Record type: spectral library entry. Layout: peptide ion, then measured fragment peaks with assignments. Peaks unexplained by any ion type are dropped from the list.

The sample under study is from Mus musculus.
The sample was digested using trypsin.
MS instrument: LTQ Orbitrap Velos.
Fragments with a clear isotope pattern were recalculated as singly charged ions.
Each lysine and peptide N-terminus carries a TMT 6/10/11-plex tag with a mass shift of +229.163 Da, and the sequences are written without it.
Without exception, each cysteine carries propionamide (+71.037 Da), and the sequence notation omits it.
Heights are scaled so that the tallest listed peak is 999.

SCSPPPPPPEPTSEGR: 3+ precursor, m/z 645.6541
167.118	39	int(PP-CO)
175.119	47	y1
195.114	44	int(PP)
230.170	61	cleaved tag
232.141	35	y2
323.666	22	y6++
491.251	49	b2
550.282	66	a3
560.271	484	b3-H2O
578.282	999	b3
630.819	53	y12++
647.342	134	a4
657.323	161	b4-H2O
675.336	190	b4
679.336	34	y13++
772.387	159	b5
869.442	81	b6
872.411	410	y8
952.437	30	y9-NH3
969.466	969	y9
1066.521	723	y10
1163.570	462	y11
ID confidence: near certain, 99%

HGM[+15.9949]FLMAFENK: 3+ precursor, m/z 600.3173
110.071	32	immonium H
120.080	559	immonium F
191.117	75	int(AF-CO)
203.085	32	int(MA)
219.112	37	int(AF)
230.169	192	cleaved tag
233.165	30	int(FL-CO)
249.122	59	int(FE-CO)
261.156	18	int(FL)
277.116	45	int(FE)
367.226	28	b1
376.274	254	y1
383.717	26	y4++
424.250	29	b2
490.316	583	y2
517.261	66	b7++
571.283	440	b3
602.335	35	y3-NH3
619.358	508	y3
654.350	39	b4-CH4SO
690.358	326	a4
718.351	999	b4
766.428	560	y4
803.440	335	a5
831.434	686	b5
837.462	381	y5
898.479	34	b6-CH4SO
962.473	209	b6
968.503	322	y6
1033.510	105	b7
ID confidence: near certain, 99%

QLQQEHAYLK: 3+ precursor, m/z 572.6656
110.072	999	immonium H
230.171	101	cleaved tag
376.279	277	y1
430.766	206	y5++
471.320	105	b2
489.360	389	y2
497.270	838	b6++
532.789	470	b7++
566.671	92	precursor-H2O+++
599.374	187	b3
652.425	705	y3
723.466	651	y4
727.432	197	b4
856.477	671	b5
ID confidence: near certain, 99%

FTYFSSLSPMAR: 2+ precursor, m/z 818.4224
112.087	56	immonium R-NH3
120.081	171	immonium F
158.092	90	y1-NH3
175.119	496	y1
201.106	135	int(PM-CO)
229.101	110	int(PM)
229.129	108	y2-NH3
230.170	999	cleaved tag
246.157	90	y2
300.136	84	int(PMA)
349.243	228	a1
377.239	322	b1
450.290	62	a2
457.222	244	y4-NH3
474.249	157	y4
478.284	232	b2
561.287	71	y5
613.360	104	a3
641.354	276	b3
788.414	154	b4
848.427	96	y8
875.447	181	b5
944.466	74	b6-H2O
962.485	174	b6
995.495	167	y9
1144.593	87	b8-H2O
1158.561	139	y10
1162.602	71	b8
1259.616	196	y11
1635.840	464	precursor
ID confidence: near certain, 99%

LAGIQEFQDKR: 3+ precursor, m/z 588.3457
101.071	12	immonium Q
120.081	30	immonium F
175.120	23	y1
230.171	65	cleaved tag
343.255	28	b1
471.313	23	b3
532.378	97	y2
584.396	31	b4
675.372	15	y9++
712.456	12	b5
841.501	47	b6
922.534	27	y5
1231.658	58	b9
1420.779	43	y10
1763.032	999	precursor
ID confidence: near certain, 99%